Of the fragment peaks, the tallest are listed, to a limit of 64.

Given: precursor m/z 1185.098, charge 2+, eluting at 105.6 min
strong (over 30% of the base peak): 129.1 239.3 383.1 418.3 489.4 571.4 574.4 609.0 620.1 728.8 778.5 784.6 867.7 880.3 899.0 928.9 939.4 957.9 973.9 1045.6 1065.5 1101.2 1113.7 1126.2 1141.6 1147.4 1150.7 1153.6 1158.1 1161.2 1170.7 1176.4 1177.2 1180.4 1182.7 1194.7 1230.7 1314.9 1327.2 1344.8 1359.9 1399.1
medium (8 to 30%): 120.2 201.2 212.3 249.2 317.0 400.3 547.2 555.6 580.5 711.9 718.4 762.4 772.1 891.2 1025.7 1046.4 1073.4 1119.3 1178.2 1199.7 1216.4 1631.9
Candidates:
  [-17.0265]-QAAEVQKATDDAINEIDGVLASK (fairly confident, 90%)
PTMs: cyclisation to pyroglutamate on the N-terminus; Formula: C100H165N27O39; Calculated monoisotopic mass: 2368.1758 Da; Share of listed intensity explained: 20%; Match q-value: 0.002; Taxon: Methylorubrum extorquens; Residues the ladder does not order: Q1-E4, V5-K7, A8-D10, D11-I13, N14-D17, G18-V19, L20-K23
Matched peaks:
y4: 418.3
y6: 574.4
y10: 1045.6
y13: 1344.8
y16: 1631.9
b4: 383.1
b10: 1025.7
y1-H2O: 129.1
y4-H2O: 400.3
y15-H2O 2+: 772.1
precursor-H2O 2+: 1176.4

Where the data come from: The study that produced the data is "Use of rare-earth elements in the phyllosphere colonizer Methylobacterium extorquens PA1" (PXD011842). Sampled organism(s): Methylorubrum extorquens PA1. Recorded for this sample: strain: PA1; material: bacterial cells. The proteins had been digested by trypsin. MS instrument: Orbitrap Fusion | fragmentation: HCD. Fragment masses are of low resolution, good to about 0.5 m/z.